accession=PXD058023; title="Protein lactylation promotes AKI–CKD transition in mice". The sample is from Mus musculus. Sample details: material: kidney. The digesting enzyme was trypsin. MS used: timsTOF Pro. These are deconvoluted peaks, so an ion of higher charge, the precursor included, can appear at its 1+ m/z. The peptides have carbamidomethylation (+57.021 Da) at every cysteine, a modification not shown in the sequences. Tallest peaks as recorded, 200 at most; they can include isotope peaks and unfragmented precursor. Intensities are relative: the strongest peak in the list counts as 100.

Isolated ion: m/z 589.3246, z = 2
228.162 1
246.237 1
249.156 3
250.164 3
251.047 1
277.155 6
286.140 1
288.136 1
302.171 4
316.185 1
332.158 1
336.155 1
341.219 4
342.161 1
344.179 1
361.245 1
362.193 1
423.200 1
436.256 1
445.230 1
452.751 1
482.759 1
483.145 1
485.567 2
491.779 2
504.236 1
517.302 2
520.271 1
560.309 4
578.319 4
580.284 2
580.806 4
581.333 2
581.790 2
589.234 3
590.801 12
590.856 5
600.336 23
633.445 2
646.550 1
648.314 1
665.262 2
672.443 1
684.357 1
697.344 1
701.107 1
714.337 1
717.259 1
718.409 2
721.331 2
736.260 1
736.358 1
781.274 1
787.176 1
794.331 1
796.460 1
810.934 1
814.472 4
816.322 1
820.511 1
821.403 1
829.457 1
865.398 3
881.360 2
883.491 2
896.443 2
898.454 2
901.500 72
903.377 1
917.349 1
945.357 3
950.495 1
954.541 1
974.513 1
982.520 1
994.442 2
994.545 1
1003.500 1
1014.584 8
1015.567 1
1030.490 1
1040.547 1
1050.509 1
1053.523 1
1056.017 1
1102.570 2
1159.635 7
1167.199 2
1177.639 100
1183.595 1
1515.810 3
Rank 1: YISK(+86.04)PENLK (0.90)
Modified residues: hydroxyisobutyrylation on K4
Elemental formula: C54H88N12O17
Error: -3.7 ppm
Matched intensity: 35%
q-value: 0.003
What each peak is: y_7 (901.500), y_5 (600.336), y_8 (1014.584), b_2 (277.155), y_6 (814.472), b_4 (578.319), int SK(+86.04) (302.171), b_4-H2O (560.309), y_7-H2O (883.491), y_6-H2O (796.460)